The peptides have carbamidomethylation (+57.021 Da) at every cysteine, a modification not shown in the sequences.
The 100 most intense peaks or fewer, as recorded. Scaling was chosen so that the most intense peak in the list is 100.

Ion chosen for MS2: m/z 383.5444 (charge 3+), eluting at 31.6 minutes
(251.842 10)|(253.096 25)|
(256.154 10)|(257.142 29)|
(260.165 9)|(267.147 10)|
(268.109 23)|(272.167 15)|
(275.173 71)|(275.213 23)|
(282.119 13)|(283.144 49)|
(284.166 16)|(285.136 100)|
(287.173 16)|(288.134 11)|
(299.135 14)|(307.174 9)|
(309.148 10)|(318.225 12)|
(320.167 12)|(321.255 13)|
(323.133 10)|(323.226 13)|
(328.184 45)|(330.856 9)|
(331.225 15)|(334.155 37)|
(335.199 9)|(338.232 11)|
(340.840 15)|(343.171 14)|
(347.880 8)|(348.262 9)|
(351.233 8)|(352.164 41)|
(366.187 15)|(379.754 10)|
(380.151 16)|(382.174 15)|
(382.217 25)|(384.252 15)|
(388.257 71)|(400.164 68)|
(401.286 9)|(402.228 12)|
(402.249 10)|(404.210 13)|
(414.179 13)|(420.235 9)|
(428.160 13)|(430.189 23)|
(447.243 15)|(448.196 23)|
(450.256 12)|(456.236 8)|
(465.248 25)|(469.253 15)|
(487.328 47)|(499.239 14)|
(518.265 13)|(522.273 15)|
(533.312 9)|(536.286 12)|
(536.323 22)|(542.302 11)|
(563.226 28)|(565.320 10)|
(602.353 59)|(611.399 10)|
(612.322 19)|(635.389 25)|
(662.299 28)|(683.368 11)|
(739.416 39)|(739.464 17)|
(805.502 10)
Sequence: VYFHDVLAGK
Probability: 99%
Alternative assignments: none
PTMs: none
Formula: C55H81N13O14
Calculated mass: 1147.6026 Da
Precursor error: +7.6 ppm
Share of listed intensity explained: 30%
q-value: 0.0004
Protein: Dirigent protein (LOC123446171, F2CQ16)
Protein positions: 34-43
Annotation:
mz,ion
275.173,y3
352.164,int(HDV)
388.257,y4
400.164,int(FHD)
465.248,int(HDVL)
487.328,y5
563.226,int(YFHD)
602.353,y6
662.299,b5
739.416,y7

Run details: The specimen is from Hordeum vulgare. Sample conditions: strain: Morex. Digestion: trypsin. Instrument | maXis.